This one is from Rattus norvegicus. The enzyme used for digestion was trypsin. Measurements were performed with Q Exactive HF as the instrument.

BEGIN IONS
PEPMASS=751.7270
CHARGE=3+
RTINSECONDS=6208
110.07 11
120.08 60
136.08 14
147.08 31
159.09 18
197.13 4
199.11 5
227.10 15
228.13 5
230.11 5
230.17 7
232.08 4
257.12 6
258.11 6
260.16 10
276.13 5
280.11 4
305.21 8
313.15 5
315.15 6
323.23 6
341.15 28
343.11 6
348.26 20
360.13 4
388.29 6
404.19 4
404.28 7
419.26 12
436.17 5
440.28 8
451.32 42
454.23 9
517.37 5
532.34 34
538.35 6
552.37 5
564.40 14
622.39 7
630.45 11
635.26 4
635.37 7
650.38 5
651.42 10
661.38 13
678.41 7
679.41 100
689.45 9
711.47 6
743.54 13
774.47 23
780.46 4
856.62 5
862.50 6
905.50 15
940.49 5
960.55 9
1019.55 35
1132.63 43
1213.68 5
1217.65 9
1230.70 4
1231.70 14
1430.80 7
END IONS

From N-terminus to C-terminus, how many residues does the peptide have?
It has 16 residues.

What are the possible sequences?
  [TMTpro]-NLFPENLVQAC[Carbamidomethyl]FQQIQ, 99%

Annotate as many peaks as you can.
120.08 F immonium; 147.08 y1+; 199.11 internal PE-CO; 227.10 internal PE; 228.13 internal NL; 232.08 internal AC[Carbamidomethyl]; 257.12 internal QQ; 260.16 y2+; 276.13 internal FQ; 305.21 cleaved tag; 341.15 internal PEN; 360.13 internal QAC[Carbamidomethyl]; 404.19 internal FQQ; 419.26 b1+; 436.17 internal C[Carbamidomethyl]FQ; 454.23 internal PENL; 532.34 b2+; 651.42 a3+; 679.41 b3+; 905.50 b5+; 1019.55 b6+; 1132.63 b7+; 1231.70 b8+; 1430.80 b10+

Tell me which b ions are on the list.
b1, b2, b3, b5, b6, b7, b8 and b10.